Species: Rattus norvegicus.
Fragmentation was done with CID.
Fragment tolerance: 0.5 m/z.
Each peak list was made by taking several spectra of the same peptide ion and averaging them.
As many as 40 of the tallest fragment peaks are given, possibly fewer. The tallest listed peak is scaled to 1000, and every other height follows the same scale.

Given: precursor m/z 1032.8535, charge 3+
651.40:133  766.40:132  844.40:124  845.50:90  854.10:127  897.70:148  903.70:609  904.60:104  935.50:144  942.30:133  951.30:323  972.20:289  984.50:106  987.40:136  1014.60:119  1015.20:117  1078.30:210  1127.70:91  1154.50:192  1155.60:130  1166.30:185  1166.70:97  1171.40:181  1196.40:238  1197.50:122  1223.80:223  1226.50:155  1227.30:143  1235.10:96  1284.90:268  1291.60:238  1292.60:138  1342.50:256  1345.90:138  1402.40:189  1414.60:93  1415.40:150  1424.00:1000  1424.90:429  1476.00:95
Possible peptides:
- HLYDVQSVVLHPGSRPDSVEDDLMLFK	high, 99%
Monoisotopic mass: 3095.5386 Da
Protein match: Complement factor D (Cfd, P32038)
Protein positions: 94-120
Organism: Rattus norvegicus
Peak annotations: {"y_5": 651.40, "y_6": 766.40, "y_16++": 903.70, "b_8": 942.30, "b_17++": 951.30, "y_17++": 972.20, "y_26+++": 987.40, "y_19++": 1078.30, "y_20++": 1127.70, "b_10": 1154.50, "b_10 isotope": 1155.60, "b_21++": 1166.30, "y_21++": 1171.40, "y_10": 1196.40, "y_10 isotope": 1197.50, "b_22++": 1223.80, "y_22++": 1235.10, "y_23++": 1284.90, "b_11": 1291.60, "b_11 isotope": 1292.60, "y_24++": 1342.50, "b_24++": 1345.90, "b_25++": 1402.40, "y_25++": 1424.00, "b_26++": 1476.00}